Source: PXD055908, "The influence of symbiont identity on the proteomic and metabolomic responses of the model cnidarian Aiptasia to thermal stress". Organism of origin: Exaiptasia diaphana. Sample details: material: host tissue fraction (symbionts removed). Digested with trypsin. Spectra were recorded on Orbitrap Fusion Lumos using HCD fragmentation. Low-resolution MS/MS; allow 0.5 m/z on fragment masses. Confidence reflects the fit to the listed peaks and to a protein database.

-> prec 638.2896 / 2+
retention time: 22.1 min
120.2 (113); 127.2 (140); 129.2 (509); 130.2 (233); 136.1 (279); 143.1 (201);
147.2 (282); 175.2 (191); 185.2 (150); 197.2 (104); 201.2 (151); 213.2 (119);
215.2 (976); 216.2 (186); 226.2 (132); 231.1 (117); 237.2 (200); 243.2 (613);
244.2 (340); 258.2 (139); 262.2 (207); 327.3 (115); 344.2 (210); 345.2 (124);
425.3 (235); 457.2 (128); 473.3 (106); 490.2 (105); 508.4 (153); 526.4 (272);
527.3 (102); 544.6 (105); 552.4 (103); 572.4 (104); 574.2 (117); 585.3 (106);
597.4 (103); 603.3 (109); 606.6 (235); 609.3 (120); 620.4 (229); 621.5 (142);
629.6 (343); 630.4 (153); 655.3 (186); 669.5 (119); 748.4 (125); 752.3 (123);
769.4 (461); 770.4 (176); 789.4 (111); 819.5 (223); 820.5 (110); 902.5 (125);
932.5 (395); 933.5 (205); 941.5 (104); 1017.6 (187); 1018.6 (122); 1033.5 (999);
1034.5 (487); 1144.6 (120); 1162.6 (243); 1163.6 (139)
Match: LETYNETYDK
Confidence in the match: confident
Alternatives: none
Calculated mass: 1274.5667 Da
Precursor mass error: -1.6 ppm
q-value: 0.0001
Protein: Uncharacterized protein (A0A913WWE5)
Neutral mass: 1274.565 Da
Peaks accounted for:
129.2	y1-H2O
136.1	imm(Y)
147.2	y1
215.2	a2
243.2	b2
262.2	y2
344.2	b3
425.3	y3
508.4	y4-H2O or y8-H2O^2+
526.4	y4
527.3	y4 iso1
603.3	b5-H2O
629.6	precursor-H2O^2+
655.3	y5
769.4	y6
770.4	y6 iso1
932.5	y7
933.5	y7 iso1
1033.5	y8
1034.5	y8 iso1
1144.6	y9-H2O
1162.6	y9
1163.6	y9 iso1